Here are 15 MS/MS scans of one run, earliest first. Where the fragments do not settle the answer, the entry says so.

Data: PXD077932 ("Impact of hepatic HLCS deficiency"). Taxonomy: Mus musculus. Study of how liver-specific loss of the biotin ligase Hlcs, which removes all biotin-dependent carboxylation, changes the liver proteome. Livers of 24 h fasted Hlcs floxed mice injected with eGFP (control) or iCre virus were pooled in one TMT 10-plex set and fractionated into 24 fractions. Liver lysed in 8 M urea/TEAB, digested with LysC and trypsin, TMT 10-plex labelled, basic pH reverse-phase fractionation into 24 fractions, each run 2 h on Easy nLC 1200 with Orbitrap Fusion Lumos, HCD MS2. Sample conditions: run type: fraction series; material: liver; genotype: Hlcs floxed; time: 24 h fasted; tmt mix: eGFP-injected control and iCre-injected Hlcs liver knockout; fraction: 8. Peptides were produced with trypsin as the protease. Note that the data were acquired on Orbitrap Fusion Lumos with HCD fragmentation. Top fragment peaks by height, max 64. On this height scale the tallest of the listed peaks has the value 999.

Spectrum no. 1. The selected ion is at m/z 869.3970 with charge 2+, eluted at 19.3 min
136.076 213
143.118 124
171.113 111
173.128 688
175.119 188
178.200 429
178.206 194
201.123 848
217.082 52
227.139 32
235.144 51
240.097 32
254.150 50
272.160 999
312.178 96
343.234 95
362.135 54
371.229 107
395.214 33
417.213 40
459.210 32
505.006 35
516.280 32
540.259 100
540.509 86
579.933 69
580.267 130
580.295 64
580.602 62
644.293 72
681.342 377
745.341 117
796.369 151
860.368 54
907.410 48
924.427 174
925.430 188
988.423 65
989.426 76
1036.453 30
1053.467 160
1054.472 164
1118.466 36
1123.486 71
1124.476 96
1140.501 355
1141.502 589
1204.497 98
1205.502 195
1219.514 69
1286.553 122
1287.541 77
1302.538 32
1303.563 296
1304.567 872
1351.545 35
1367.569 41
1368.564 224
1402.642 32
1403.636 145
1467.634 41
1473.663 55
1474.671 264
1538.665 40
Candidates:
* TVAVYSEQDTGQM[Oxidation]HR 0.99
Modified residues: oxidation on M13
Elemental formula: C71H112N22O27S
Stretches of unproven order: T1-V2, S6-E7, G11-Q12
What each peak is:
136.076: Imm-Y
173.128: a2
175.119: y1
201.123: b2
254.150: b3-H2O
272.160: b3
312.178: y2
343.234: a4
371.229: b4
395.214: y3-CH4SO
459.210: y3
516.280: b5-H2O
580.295: y5-CH4SO
644.293: y5
681.342: y6-CH4SO
745.341: y6
796.369: y7-CH4SO
860.368: y7
924.427: y8-CH4SO
925.430: y8-CH4SO M+1
988.423: y8
989.426: y8 M+1
1053.467: y9-CH4SO
1054.472: y9-CH4SO M+1
1140.501: y10-CH4SO
1204.497: y10
1303.563: y11-CH4SO
1367.569: y11
1402.642: y12-CH4SO
1473.663: y13-CH4SO

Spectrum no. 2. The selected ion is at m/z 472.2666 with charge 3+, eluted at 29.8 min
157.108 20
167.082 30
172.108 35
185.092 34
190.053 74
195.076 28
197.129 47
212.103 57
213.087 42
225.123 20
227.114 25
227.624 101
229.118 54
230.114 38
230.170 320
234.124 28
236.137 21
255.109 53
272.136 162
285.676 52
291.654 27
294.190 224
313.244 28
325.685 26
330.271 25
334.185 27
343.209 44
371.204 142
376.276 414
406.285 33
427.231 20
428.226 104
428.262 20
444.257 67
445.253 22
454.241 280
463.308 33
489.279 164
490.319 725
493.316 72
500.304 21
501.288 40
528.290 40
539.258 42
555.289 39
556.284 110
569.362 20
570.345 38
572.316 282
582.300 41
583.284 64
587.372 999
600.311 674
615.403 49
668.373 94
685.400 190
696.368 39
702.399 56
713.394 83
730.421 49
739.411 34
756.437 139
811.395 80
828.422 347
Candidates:
* RDVTQLDPNK[TMT6plex] 0.99
Modified residues: a TMT 6/10/11-plex tag on K10
Elemental formula: C57[13C]4H104N17[15N]O20
Stretches of unproven order: R1-D2, T4-Q5
What each peak is:
185.092: internal DP-CO
212.103: internal PN
213.087: internal DP
227.624: b4-H2O^2+
229.118: internal LD
230.114: internal TQ
230.170: intact tag
255.109: b2-NH3
272.136: b2
285.676: y3-NH3^2+
291.654: b5-H2O^2+
294.190: y3^2+
343.209: a3
371.204: b3
376.276: y1
454.241: b4-H2O
490.319: y2
569.362: y3-H2O
570.345: y3-NH3
572.316: a5
582.300: b5-H2O
583.284: b5-NH3
587.372: y3
600.311: b5
685.400: a6
696.368: b6-NH3
702.399: y4
713.394: b6
811.395: b7-NH3
828.422: b7

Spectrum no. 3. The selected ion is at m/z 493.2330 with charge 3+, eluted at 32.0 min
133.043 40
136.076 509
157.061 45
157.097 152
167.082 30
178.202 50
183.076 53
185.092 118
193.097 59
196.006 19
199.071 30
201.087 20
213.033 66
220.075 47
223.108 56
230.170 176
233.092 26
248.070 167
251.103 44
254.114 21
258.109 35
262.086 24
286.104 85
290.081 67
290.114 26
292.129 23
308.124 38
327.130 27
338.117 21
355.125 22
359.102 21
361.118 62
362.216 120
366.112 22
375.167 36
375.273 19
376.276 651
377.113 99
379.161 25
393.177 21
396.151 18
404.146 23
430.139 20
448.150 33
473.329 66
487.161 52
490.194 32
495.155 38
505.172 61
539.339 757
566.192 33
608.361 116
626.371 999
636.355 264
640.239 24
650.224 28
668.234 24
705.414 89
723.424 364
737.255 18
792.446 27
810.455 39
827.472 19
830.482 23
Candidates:
* SC[Carbamidomethyl]EAGYSPSYK[TMT6plex] 0.99
Modified residues: carbamidomethylation on C2 and a TMT 6/10/11-plex tag on K11
Elemental formula: C61[13C]4H97N14[15N]O22S
Stretches of unproven order: S1-C2
What each peak is:
133.043: Imm-C(cam)
136.076: Imm-Y
157.097: internal SP-CO
167.082: internal SP-H2O
183.076: internal EA-H2O
185.092: internal SP
201.087: internal EA
220.075: a2
223.108: internal YS-CO
230.170: intact tag
233.092: internal YS-H2O
248.070: b2
251.103: internal YS
258.109: internal EAG
262.086: internal C[Carbamidomethyl]E-CO
290.081: internal C[Carbamidomethyl]E
290.114: internal GYS-H2O
292.129: internal AGY
308.124: internal GYS
359.102: b3-H2O
361.118: internal C[Carbamidomethyl]EA
362.216: y4^2+
376.276: y1
377.113: b3
379.161: internal AGYS
430.139: b4-H2O
448.150: b4
487.161: b5-H2O
505.172: b5
539.339: y2
608.361: y3-H2O
626.371: y3
640.239: a6
650.224: b6-H2O
668.234: b6
705.414: y4-H2O
723.424: y4
737.255: b7-H2O
792.446: y5-H2O
810.455: y5

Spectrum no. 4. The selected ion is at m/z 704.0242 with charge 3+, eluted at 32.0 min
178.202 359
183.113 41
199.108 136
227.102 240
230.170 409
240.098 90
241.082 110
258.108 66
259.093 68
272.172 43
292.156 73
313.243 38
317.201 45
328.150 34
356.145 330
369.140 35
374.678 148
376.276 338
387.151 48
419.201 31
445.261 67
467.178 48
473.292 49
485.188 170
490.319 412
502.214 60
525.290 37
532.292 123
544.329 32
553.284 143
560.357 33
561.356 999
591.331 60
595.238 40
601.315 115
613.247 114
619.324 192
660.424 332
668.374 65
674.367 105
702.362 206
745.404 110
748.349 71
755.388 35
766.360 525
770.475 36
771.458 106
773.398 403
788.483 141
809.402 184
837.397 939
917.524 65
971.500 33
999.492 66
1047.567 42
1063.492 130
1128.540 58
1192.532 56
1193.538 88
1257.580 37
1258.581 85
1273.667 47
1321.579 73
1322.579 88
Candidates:
* [TMT6plex]-SQSSM[Oxidation]APEEEQVANK[TMT6plex] at M+1 0.99
Modified residues: a TMT 6/10/11-plex tag on the N-terminus, oxidation on M5 and a TMT 6/10/11-plex tag on K15
Elemental formula: C81[13C]8H147N21[15N]2O33S
Stretches of unproven order: P7-E8
What each peak is:
199.108: internal PE-CO
227.102: internal PE
230.170: intact tag
240.098: internal EQ-H2O
241.082: internal EE-H2O
258.108: internal EQ
259.093: internal EE
317.201: b1
356.145: internal PEE
369.140: internal EEQ-H2O
376.276: y1
387.151: internal EEQ
445.261: b2
473.292: y2-NH3
485.188: internal PEEE
490.319: y2
532.292: b3
544.329: y3-NH3
561.356: y3
591.331: a4
601.315: b4-H2O
613.247: internal PEEEQ
619.324: b4
660.424: y4
702.362: b5-CH4SO
748.349: b5-H2O
766.360: b5
771.458: y5-NH3
773.398: b6-CH4SO
788.483: y5
809.402: a6
837.397: b6
917.524: y6
999.492: b8-CH4SO
1063.492: b8
1128.540: b9-CH4SO
1192.532: b9
1193.538: b9 M+1
1257.580: b10-CH4SO
1258.581: b10-CH4SO M+1
1321.579: b10
1322.579: b10 M+1

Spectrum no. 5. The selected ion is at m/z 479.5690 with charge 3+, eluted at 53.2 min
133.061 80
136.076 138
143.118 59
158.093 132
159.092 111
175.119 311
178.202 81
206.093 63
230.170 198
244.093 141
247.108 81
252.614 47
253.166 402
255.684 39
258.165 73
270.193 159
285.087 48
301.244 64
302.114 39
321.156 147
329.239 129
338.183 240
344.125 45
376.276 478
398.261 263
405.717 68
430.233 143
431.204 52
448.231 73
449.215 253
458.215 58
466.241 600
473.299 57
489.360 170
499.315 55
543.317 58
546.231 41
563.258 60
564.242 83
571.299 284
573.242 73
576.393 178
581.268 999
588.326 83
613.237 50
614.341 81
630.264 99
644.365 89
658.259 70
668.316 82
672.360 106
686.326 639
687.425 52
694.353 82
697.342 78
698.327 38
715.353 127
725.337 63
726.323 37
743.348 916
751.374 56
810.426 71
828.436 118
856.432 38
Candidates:
* IRWDDGLDQYR 0.99
Modified residues: none
Elemental formula: C63H93N19O20
Stretches of unproven order: I1-R2, W3-D4
What each peak is:
136.076: Imm-Y
158.093: y1-NH3
159.092: Imm-W
175.119: y1
244.093: internal DQ
253.166: b2-NH3
270.193: b2
302.114: internal WD
321.156: y2-NH3
338.183: y2
448.231: y3-H2O
449.215: y3-NH3
458.215: internal RWD
466.241: y3
563.258: y4-H2O
564.242: y4-NH3
571.299: b4
573.242: internal RWDD
581.268: y4
668.316: b5-H2O
686.326: b5
694.353: y5
715.353: a6
725.337: b6-H2O
726.323: b6-NH3
743.348: b6
751.374: y6
828.436: a7
856.432: b7

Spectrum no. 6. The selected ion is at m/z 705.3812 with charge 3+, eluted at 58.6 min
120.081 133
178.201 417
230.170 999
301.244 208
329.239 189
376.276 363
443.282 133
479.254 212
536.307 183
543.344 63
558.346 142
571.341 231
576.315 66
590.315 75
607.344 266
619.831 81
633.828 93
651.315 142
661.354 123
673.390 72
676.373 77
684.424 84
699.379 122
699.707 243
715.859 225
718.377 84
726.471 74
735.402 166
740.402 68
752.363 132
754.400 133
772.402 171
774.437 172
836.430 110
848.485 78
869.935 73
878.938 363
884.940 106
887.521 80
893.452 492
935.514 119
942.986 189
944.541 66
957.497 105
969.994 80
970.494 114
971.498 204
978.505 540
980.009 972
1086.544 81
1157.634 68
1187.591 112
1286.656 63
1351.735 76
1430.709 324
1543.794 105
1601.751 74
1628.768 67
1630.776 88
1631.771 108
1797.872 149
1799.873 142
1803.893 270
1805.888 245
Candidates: unknown

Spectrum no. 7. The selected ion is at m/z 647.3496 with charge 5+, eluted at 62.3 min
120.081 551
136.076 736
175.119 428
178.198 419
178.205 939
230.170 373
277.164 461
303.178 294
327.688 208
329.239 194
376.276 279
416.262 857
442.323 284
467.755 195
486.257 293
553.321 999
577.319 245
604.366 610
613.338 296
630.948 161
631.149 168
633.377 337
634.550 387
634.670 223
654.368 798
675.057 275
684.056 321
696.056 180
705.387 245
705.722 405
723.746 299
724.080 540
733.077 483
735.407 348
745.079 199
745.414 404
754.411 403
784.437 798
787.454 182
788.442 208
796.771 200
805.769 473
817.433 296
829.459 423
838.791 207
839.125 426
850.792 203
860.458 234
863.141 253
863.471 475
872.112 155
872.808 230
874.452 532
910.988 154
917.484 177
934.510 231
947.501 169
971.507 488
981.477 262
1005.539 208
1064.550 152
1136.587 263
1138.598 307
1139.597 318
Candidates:
* [TMT6plex]-VLIGTM[Oxidation]VDRAEAERDVLFPGYTHLQR at M+1 0.90
Modified residues: a TMT 6/10/11-plex tag on the N-terminus and oxidation on M6
Elemental formula: C140[13C]4H232N39[15N]O42S
Stretches of unproven order: I3-D15, V16-L17
What each peak is:
120.081: Imm-F
136.076: Imm-Y
175.119: y1
230.170: intact tag
277.164: y4^2+
303.178: y2
327.688: y5^2+
329.239: b1
416.262: y3
442.323: b2
486.257: y8^2+
553.321: y4
634.670: b15^3+
654.368: y5
705.387: b17^3+
705.722: b17^3+ M+1
754.411: b18^3+
805.769: b20^3+
817.433: y6
874.452: y7
971.507: y8

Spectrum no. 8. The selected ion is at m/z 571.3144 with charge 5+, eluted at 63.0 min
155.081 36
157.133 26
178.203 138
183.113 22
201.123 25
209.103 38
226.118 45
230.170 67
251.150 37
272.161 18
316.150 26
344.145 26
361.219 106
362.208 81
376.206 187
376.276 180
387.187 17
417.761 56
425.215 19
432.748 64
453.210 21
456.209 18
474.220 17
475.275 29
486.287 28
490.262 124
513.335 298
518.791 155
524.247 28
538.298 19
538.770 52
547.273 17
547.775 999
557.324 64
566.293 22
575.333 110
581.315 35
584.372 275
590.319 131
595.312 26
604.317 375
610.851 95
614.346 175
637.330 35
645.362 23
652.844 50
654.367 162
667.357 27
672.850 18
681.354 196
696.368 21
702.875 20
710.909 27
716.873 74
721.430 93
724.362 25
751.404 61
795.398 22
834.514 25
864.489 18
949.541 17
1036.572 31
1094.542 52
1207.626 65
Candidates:
* [TMT6plex]-ANAAGHLDDLPGALSALSDLHAHK[TMT6plex] 0.99
Modified residues: a TMT 6/10/11-plex tag on the N-terminus and a TMT 6/10/11-plex tag on K24
Elemental formula: C119[13C]8H204N34[15N]2O38
Stretches of unproven order: A1-A3
What each peak is:
155.081: internal PG
183.113: internal LS-H2O
201.123: internal LS
209.103: internal HA
226.118: internal PGA
230.170: intact tag
251.150: internal HL
272.161: internal ALS
316.150: internal LSD
344.145: internal LDD
361.219: y4^2+
376.206: b6^2+
376.276: y1
387.187: internal ALSD
417.761: y5^2+
432.748: b7^2+
453.210: internal SDLH
475.275: y6^2+
486.287: b3
490.262: b8^2+
513.335: y2
518.791: y7^2+
538.770: b9-H2O^2+
547.775: b9^2+
557.324: b4
575.333: y8^2+
584.372: y3
595.312: b10-H2O^2+
604.317: b10^2+
610.851: y9^2+
614.346: b5
645.362: y10-H2O^2+
652.844: b11^2+
654.367: y10^2+
681.354: b12^2+
710.909: y11^2+
716.873: b13^2+
721.430: y4
751.404: b6
834.514: y5
864.489: b7
949.541: y6
1036.572: y7
1094.542: b9
1207.626: b10

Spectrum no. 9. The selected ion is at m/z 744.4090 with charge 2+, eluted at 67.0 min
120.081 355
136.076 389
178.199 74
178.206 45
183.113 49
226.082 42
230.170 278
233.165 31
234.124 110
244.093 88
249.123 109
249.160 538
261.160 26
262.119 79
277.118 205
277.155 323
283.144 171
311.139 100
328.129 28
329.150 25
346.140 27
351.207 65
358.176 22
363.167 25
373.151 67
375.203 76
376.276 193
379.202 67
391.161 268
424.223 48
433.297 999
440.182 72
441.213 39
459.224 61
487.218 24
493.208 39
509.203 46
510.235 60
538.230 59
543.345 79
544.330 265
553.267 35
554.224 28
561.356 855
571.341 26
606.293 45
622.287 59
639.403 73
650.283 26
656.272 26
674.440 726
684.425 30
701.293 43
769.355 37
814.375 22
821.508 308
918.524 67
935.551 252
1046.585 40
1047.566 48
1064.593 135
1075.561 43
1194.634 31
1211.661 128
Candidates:
* IYFENFLQGK[TMT6plex] 0.99
Modified residues: a TMT 6/10/11-plex tag on K10
Elemental formula: C69[13C]4H107N14[15N]O18
Stretches of unproven order: I1-Y2
What each peak is:
120.081: Imm-F
136.076: Imm-Y
226.082: internal EN-H2O
230.170: intact tag
233.165: internal FL-CO
234.124: internal NF-CO
244.093: internal EN
249.123: internal FE-CO
249.160: a2
261.160: internal FL
262.119: internal NF
277.118: internal FE
277.155: b2
283.144: internal YF-CO
311.139: internal YF
373.151: internal FEN-H2O
375.203: internal NFL
376.276: y1
391.161: internal FEN
424.223: b3
433.297: y2
440.182: internal YFE
538.230: internal FENF
543.345: y3-H2O
544.330: y3-NH3
553.267: b4
554.224: internal YFEN
561.356: y3
650.283: b5-NH3
674.440: y4
814.375: b6
821.508: y5
918.524: y6-NH3
935.551: y6
1046.585: y7-H2O
1047.566: y7-NH3
1064.593: y7
1194.634: y8-NH3
1211.661: y8

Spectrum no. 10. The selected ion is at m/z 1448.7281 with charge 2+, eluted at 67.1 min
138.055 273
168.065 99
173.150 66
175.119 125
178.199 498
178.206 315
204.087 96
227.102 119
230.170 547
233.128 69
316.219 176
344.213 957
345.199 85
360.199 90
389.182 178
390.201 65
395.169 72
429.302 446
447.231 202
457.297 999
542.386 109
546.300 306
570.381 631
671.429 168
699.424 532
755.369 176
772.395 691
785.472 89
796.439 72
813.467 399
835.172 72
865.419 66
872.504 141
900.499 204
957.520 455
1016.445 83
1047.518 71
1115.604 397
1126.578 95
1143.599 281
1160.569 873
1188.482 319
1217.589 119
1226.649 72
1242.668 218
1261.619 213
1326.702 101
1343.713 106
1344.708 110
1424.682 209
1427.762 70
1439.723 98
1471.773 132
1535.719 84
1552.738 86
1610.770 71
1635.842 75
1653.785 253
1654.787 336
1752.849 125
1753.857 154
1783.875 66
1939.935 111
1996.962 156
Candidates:
* [TMT6plex]-NLLENSGWVTQYTPYQPEVSQGR at M+1 0.99
Modified residues: a TMT 6/10/11-plex tag on the N-terminus
Elemental formula: C126[13C]4H196N33[15N]O41
Stretches of unproven order: P14-Q16, P17-E18, Q21-G22
What each peak is:
175.119: y1
227.102: internal PE
230.170: intact tag
316.219: a1
344.213: b1
360.199: y3
389.182: internal PYQ
429.302: a2
447.231: y4
457.297: b2
542.386: a3
546.300: y5
570.381: b3
671.429: a4
699.424: b4
755.369: y7-NH3
772.395: y7
785.472: a5
796.439: b5-NH3
813.467: b5
872.504: a6
900.499: b6
957.520: b7
1115.604: a8
1126.578: b8-NH3
1143.599: b8
1160.569: y10
1242.668: b9
1261.619: y11
1343.713: b10
1344.708: b10 M+1
1424.682: y12
1439.723: p-NH3^2+
1471.773: b11
1535.719: y13-NH3
1552.738: y13
1653.785: y14
1654.787: y14 M+1
1752.849: y15
1753.857: y15 M+1

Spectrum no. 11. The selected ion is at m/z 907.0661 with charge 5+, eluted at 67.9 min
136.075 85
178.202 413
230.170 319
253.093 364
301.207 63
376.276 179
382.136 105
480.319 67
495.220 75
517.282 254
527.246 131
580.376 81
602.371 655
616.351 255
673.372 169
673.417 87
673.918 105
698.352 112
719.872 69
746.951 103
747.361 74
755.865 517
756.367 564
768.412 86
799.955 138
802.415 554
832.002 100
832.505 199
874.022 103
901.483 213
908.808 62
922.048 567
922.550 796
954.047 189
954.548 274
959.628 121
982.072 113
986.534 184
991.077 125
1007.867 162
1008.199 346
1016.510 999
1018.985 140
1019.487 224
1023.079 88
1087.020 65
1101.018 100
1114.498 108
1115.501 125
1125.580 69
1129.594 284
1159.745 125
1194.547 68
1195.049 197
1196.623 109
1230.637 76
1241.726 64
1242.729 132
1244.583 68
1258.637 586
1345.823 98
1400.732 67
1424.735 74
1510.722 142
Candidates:
* [TMT6plex]-ASEVGEVDLEHDPSLGGDYMGVHPM[Oxidation]GLFWSLK[TMT6plex]PEK[TMT6plex] at M+1 0.95
Modified residues: a TMT 6/10/11-plex tag on the N-terminus, oxidation on M25, a TMT 6/10/11-plex tag on K32 and a TMT 6/10/11-plex tag on K35
Elemental formula: C195[13C]12H316N45[15N]3O61S2
Stretches of unproven order: S2-E3, P13-D18, Y19-G21, V22-H23, P24-M25, G26-L27, S30-L31, P33-E34
What each peak is:
136.075: Imm-Y
230.170: intact tag
253.093: internal HD
301.207: b1
376.276: y1
382.136: internal EHD
480.319: y4^2+
495.220: internal DLEH
517.282: b3
527.246: internal PSLGGD
580.376: y6^2+
602.371: y3
616.351: b4
673.372: b5
673.417: y7^2+
673.918: y7^2+ M+1
698.352: b11^2+
746.951: y8^2+
755.865: b12^2+
756.367: b12^2+ M+1
802.415: b6
832.002: y10^2+
832.505: y10^2+ M+1
901.483: b7
922.048: y12-CH4SO^2+
922.550: y12-CH4SO^2+ M+1
954.047: y12^2+
954.548: y12^2+ M+1
959.628: y4
1016.510: b8
1018.985: b18^2+
1019.487: b18^2+ M+1
1129.594: b9
1159.745: y6
1194.547: b21^2+
1195.049: b21^2+ M+1
1230.637: a10
1258.637: b10
1345.823: y7
1510.722: b12

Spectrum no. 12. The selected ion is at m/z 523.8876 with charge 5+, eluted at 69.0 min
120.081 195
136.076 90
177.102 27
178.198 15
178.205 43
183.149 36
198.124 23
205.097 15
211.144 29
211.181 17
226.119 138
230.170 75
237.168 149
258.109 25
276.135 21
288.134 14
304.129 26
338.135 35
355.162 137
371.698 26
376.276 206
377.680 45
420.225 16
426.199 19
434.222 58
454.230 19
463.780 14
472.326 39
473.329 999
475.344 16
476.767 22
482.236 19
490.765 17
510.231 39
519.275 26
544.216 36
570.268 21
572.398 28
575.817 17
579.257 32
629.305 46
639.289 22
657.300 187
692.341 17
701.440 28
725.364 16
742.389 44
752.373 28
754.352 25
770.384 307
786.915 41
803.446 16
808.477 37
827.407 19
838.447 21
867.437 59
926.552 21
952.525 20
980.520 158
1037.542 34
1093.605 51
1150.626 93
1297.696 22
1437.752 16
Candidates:
* LSDGHFIPILGFGTYAPQEVPK[TMT6plex] 0.99
Modified residues: a TMT 6/10/11-plex tag on K22
Elemental formula: C121[13C]4H188N27[15N]O33
Stretches of unproven order: L1-H5, G13-A16, P17-Q18
What each peak is:
120.081: Imm-F
136.076: Imm-Y
177.102: internal GF-CO
183.149: internal IP-CO
198.124: internal PQ-CO
205.097: internal GF
211.144: internal IP
226.119: internal PQ
230.170: intact tag
237.168: y2^2+
258.109: internal QE
355.162: b4-H2O
376.276: y1
426.199: internal APQE
434.222: b8^2+
454.230: internal PQEV
463.780: y6^2+
473.329: y2
482.236: a5
490.765: b9^2+
510.231: b5
572.398: y3
575.817: b11^2+
629.305: a6
639.289: b6-H2O
657.300: b6
701.440: y4
742.389: a7
752.373: b7-H2O
770.384: b7
867.437: b8
926.552: y6
952.525: a9
980.520: b9
1093.605: b10
1150.626: b11
1297.696: b12
1437.752: b14-H2O

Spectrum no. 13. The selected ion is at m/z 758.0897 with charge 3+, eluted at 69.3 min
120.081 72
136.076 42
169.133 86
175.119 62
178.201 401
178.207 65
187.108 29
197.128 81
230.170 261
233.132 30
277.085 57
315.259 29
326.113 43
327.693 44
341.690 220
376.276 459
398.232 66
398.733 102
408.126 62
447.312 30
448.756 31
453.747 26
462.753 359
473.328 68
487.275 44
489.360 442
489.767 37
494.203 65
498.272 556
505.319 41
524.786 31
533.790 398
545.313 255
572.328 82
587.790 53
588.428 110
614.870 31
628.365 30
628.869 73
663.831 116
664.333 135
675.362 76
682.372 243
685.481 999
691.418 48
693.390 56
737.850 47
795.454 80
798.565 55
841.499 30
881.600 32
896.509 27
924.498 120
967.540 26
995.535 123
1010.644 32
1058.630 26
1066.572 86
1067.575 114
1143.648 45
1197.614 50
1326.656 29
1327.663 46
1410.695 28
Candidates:
* [TMT6plex]-ISDHLEAAMEM[Oxidation]IPVLK[TMT6plex] at M+1 0.99
Modified residues: a TMT 6/10/11-plex tag on the N-terminus, oxidation on M11 and a TMT 6/10/11-plex tag on K16
Elemental formula: C95[13C]8H173N21[15N]2O29S2
Stretches of unproven order: I1-D3
What each peak is:
169.133: internal PV-CO
197.128: internal PV
230.170: intact tag
277.085: internal EM[Oxidation]
315.259: a1
341.690: b4^2+
376.276: y1
398.232: b5^2+
398.733: b5^2+ M+1
408.126: internal MEM[Oxidation]
453.747: b6-H2O^2+
462.753: b6^2+
489.360: y2
498.272: b7^2+
524.786: b8-H2O^2+
533.790: b8^2+
545.313: b3
588.428: y3
663.831: b10^2+
664.333: b10^2+ M+1
682.372: b4
685.481: y4
795.454: b5
798.565: y5
881.600: y6-CH4SO
896.509: a6
924.498: b6
967.540: a7
995.535: b7
1010.644: y7-CH4SO
1066.572: b8
1067.575: b8 M+1
1197.614: b9
1326.656: b10
1327.663: b10 M+1

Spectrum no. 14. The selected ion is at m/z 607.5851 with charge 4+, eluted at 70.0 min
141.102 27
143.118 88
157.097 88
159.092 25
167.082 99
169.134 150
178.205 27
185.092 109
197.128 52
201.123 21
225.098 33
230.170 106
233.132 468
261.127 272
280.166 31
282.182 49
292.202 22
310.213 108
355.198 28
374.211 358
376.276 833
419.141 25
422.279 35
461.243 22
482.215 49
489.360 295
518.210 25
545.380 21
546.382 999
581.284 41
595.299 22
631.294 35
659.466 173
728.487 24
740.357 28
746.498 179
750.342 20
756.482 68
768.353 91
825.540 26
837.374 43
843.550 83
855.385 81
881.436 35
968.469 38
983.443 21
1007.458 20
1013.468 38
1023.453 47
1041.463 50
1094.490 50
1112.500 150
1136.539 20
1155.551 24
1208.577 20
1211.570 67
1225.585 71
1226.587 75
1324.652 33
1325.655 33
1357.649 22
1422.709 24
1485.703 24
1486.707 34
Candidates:
* M[Oxidation]LISSEDVLHSWAVPSLGLK[TMT6plex] 0.99
Modified residues: oxidation on M1 and a TMT 6/10/11-plex tag on K20
Elemental formula: C107[13C]4H180N25[15N]O32S
Stretches of unproven order: M1-L2, S5-A13
What each peak is:
157.097: internal PS-CO
159.092: Imm-W
167.082: internal PS-H2O
185.092: internal PS
197.128: b2-CH4SO
201.123: internal IS
225.098: internal HS
230.170: intact tag
233.132: a2
261.127: b2
310.213: b3-CH4SO
355.198: internal AVPS
374.211: b3
376.276: y1
419.141: internal SSED
422.279: y6^2+
461.243: b4
482.215: internal HSWA
489.360: y2
546.382: y3
659.466: y4
728.487: y5-H2O
746.498: y5
825.540: y6-H2O
843.550: y6
1485.703: b13
1486.707: b13 M+1

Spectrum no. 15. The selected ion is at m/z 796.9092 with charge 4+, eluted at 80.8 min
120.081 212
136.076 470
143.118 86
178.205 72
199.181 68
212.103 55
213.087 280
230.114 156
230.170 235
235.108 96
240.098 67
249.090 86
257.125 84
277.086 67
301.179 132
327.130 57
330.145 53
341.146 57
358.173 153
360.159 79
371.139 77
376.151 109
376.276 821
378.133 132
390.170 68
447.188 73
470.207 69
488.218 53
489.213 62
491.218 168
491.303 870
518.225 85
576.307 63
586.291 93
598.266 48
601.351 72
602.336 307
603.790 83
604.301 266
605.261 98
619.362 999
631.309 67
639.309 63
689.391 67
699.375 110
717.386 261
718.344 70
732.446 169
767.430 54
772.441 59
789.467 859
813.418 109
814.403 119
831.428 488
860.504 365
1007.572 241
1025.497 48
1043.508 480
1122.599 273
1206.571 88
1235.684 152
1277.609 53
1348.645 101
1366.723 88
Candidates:
* LLTM[Oxidation]EINPDYAAITQQMLDFAGLQDK[TMT6plex] 0.99
Modified residues: oxidation on M4 and a TMT 6/10/11-plex tag on K26
Elemental formula: C138[13C]4H227N32[15N]O45S2
Stretches of unproven order: L1-E5, P8-D9, I13-Q16
What each peak is:
120.081: Imm-F
136.076: Imm-Y
199.181: a2
212.103: internal NP
213.087: internal PD
230.114: internal TQ
230.170: intact tag
235.108: internal YA
249.090: internal TM[Oxidation]
257.125: internal QQ
277.086: internal M[Oxidation]E
301.179: y3-H2O^2+
327.130: internal NPD
358.173: internal TQQ
360.159: internal MLD
376.151: internal PDY
376.276: y1
378.133: internal TM[Oxidation]E
390.170: internal M[Oxidation]EI
447.188: internal PDYA
488.218: internal QMLD
489.213: internal TQQM
491.218: internal LTM[Oxidation]E
491.303: y2
518.225: internal PDYAA
576.307: a5
586.291: b5-H2O
601.351: y3-H2O
602.336: y3-NH3
604.301: b5
619.362: y3
631.309: internal PDYAAI
689.391: a6
699.375: b6-H2O
717.386: b6
732.446: y4
767.430: b7-CH4SO
772.441: y5-NH3
789.467: y5
813.418: b7-H2O
814.403: b7-NH3
831.428: b7
860.504: y6
1007.572: y7
1025.497: b9-H2O
1043.508: b9
1122.599: y8
1206.571: b10
1235.684: y9
1277.609: b11
1348.645: b12
1366.723: y10